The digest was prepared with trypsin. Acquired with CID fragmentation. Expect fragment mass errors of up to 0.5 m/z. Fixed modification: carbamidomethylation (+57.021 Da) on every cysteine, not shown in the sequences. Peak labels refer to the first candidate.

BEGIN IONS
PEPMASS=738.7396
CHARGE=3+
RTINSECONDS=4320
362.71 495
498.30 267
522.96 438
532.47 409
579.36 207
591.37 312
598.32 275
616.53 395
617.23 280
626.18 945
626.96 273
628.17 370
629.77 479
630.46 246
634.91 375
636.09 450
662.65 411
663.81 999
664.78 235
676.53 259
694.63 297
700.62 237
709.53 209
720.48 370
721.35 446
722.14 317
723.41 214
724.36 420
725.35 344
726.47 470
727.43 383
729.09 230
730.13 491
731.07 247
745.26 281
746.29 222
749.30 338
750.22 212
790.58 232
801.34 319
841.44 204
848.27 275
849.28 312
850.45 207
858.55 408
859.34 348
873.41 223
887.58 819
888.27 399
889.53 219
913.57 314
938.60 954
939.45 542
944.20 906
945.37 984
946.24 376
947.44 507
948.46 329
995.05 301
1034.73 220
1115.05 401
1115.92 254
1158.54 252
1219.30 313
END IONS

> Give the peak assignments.
598.32 (y5) | 745.26 (y6) | 873.41 (y7) | 944.20 (y8) | 726.47 (y13²⁺) | 790.58 (y15²⁺) | 887.58 (y17²⁺) | 629.77 (y18³⁺) | 498.30 (b5) | 947.44 (b10) | 522.96 (b11²⁺) | 579.36 (b12²⁺) | 636.09 (b13²⁺) | 1034.73 (b20²⁺) | 617.23 (b6-H2O) | 848.27 (a9) | 948.46 (b10+i)

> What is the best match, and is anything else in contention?
1. DLVLGHGALAPLLAQFNEHAK [0.99]

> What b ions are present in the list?
b5, b10, b11, b12, b13 and b20.

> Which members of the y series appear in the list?
y5, y6, y7, y8, y13, y15, y17 and y18.

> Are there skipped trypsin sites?
None present.

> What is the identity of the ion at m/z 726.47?
m/z 726.47, ion y13²⁺, the last 13 residues (LAPLLAQFNEHAK), charge 2+.